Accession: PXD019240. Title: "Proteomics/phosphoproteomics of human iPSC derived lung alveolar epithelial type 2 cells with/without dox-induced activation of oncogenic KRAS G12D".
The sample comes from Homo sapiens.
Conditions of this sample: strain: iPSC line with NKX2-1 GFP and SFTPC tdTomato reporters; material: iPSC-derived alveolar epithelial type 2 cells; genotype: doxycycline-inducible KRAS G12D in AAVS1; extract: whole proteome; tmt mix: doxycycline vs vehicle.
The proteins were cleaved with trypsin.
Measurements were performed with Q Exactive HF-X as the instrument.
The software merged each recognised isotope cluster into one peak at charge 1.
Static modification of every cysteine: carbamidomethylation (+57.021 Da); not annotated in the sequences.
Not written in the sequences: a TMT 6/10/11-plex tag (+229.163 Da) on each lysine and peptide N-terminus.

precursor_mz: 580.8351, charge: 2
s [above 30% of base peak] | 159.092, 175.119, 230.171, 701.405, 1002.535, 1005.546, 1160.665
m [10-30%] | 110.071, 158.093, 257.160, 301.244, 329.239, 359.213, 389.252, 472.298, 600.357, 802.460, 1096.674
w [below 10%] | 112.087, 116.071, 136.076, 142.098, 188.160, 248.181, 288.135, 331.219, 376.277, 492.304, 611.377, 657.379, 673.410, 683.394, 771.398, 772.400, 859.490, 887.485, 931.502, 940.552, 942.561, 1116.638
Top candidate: ELQTWVR, 50%; alternatively EIQTWVR, 50%
The I/L forms fit the peaks equally well.
Assignments, assuming the first: immonium R-NH3 112.087, y1-NH3 158.093, immonium W 159.092, y1 175.119, intact tag 230.171, y2-NH3 257.160, a1 331.219, b1 359.213, b2 472.298, b3 600.357, a4 673.410, b4-H2O 683.394, b4 701.405, y6 802.460, a5 859.490, b5 887.485, prec 1160.665